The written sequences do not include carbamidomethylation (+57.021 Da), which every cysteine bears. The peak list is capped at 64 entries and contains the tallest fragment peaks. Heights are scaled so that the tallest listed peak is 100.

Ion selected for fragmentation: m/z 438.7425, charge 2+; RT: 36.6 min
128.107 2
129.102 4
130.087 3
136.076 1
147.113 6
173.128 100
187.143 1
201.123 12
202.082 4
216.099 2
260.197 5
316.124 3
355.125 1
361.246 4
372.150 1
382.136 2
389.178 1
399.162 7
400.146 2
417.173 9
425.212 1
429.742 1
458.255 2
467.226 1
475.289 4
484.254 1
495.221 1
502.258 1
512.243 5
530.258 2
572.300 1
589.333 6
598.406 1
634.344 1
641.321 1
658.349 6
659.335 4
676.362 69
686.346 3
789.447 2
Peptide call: SLSNNTLK
Confidence: near certain
PTMs: none
Mass error: -0.9 ppm
Intensity explained: 86%
Backbone bonds with an ion: 7 of 7
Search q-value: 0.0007
From protein: Probable proline--tRNA ligase, mitochondrial (AIM10, P39965)
Location: 18-25
Protein's organism: Saccharomyces cerevisiae
Neutral mass: 875.470 Da
Stretches of unproven order: none
Peaks accounted for: 129.102 [y1-H2O] | 130.087 [y1-NH3] | 147.113 [y1] | 173.128 [a2] | 201.123 [b2] | 202.082 [SN internal] | 216.099 [NT internal] | 260.197 [y2] | 316.124 [SNN internal] | 361.246 [y3] | 417.173 [SNNT internal] | 429.742 [prec-H2O++] | 475.289 [y4] | 572.300 [y5-NH3] | 589.333 [y5] | 658.349 [y6-H2O] | 659.335 [y6-NH3] | 676.362 [y6] | 789.447 [y7]

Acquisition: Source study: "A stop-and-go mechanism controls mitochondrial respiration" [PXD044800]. Derived from Saccharomyces cerevisiae. enzyme=trypsin. These spectra were measured on Orbitrap Exploris 480.